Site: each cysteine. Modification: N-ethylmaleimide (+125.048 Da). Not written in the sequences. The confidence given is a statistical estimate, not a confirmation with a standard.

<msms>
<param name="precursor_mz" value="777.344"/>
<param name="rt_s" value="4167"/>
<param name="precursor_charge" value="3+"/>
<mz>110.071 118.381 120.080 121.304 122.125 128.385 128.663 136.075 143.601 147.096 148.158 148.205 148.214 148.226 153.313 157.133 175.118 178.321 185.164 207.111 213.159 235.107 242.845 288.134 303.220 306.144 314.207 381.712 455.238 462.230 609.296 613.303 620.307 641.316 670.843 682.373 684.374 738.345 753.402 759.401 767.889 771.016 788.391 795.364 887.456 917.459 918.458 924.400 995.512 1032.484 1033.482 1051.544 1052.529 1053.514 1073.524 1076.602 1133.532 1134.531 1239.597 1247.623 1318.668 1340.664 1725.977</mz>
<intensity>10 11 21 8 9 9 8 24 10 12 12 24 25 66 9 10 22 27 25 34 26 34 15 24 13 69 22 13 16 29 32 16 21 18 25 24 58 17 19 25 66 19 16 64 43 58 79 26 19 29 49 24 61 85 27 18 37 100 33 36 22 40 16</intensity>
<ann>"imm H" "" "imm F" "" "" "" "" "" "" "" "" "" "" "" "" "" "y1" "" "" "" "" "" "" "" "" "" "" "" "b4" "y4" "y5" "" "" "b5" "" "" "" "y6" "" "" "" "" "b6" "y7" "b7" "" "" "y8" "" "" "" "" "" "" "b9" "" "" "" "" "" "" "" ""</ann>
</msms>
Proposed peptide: AFVHWFVGEGM[Oxidation]EEGEFSEAR
ID confidence: confident
Other candidates: n/a
Modified residues: oxidation on M11 | Molecular formula: C105H144N26O33S | Calculated mass: 2329.0110 Da | Matched intensity: 18% | Backbone bonds with an ion: 11 of 19 | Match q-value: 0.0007 | Order not fixed by the main ion series: A1-H4, G8-E9, G10-E12, S17-A19

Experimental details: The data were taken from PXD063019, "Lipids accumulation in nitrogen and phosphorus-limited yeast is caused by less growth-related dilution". Species listed for the study: Yarrowia lipolytica and Rhodotorula toruloides. Experimental condition: strain: IFO0880; material: cells; method: label-free data-dependent acquisition, Orbitrap Fusion Lumos. Protein digestion was performed with trypsin. Fragmentation was carried out by HCD.